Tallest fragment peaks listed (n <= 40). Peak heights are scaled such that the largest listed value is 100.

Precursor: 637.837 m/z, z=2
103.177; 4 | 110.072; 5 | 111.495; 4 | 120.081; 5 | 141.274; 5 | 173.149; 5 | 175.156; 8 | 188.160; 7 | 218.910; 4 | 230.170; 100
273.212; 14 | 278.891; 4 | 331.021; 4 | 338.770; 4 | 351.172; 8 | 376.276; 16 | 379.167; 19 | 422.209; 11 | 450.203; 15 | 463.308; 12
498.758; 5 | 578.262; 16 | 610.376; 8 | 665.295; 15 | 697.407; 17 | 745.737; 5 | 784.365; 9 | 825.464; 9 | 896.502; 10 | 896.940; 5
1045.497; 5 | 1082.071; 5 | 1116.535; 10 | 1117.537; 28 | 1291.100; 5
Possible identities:
- [TMT6plex]-C[Methylthio]AQSFSK[TMT6plex] | 99%
Modified residues: a TMT 6/10/11-plex tag on the N-terminus, methylthio (MMTS) blocking on C1 and a TMT 6/10/11-plex tag on K7
Chemical formula: C49[13C]8H93N11[15N]2O15S2
Theoretical neutral mass: 1273.6565 Da
Share of listed intensity explained: 64%
From protein: Aspartate aminotransferase (GOT1, A0A5F9CJY4)
Protein's organism: Oryctolagus cuniculus
Observed mass: 1273.659 Da
Termini: one end was not made by the enzyme
Order not shown by the fragments: none
Fragment annotation: y1 376.28, y2 463.31, y3 610.38, y4 697.41, y5 825.46, y6 896.50, b1 379.17, b2 450.20, b3 578.26, b4 665.30, a1 351.17, a2 422.21, immonium F 120.08, cleaved tag 230.17

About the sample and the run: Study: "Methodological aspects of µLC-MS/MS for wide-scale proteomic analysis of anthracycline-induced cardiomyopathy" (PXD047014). This sample is of Oryctolagus cuniculus origin. Sample details: strain: New Zealand White; material: left ventricular myocardium; tmt channels: daunorubicin-treated and saline control, 3 animals each. Peptides were produced with trypsin as the protease. Instrument: Q Exactive (fragmentation by HCD).